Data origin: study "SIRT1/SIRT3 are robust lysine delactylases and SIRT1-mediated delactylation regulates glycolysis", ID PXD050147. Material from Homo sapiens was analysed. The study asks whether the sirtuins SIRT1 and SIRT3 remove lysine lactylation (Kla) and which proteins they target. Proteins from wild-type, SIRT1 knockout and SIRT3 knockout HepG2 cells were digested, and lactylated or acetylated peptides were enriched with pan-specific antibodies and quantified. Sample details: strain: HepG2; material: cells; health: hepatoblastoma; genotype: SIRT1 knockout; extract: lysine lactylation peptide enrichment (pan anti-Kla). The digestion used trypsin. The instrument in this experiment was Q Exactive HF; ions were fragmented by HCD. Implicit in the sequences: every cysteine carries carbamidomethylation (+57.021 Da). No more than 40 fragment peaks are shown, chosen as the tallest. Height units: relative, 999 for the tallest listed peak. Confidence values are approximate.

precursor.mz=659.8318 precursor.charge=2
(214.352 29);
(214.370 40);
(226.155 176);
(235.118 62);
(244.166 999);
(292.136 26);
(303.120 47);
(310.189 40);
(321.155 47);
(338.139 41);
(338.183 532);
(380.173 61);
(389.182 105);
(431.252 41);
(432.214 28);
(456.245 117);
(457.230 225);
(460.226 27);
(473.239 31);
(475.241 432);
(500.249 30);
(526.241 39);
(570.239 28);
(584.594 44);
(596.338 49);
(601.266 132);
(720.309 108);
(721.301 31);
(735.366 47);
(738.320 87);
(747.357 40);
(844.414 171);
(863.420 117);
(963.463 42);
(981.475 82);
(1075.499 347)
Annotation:
244.17,y2 +PK
456.25,y4 +PD
747.36,y6 +YQ
844.41,y7 +P
981.48,y8 +H
338.18,b2 +K[Lactyl]H
475.24,b3 +H
735.37,b5 +PY
863.42,b6 +Q
432.21,b6^2
1075.50,b8 +PD
226.16,y2-18
963.46,y8-18
321.16,b2-17
457.23,b3-18
310.19,a2
235.12,int. HP
389.18,int. PYQ
526.24,int. HPYQ
601.27,int. PYQPD
Call: K[Lactyl]HHPYQPDPK
Probability correct: 75%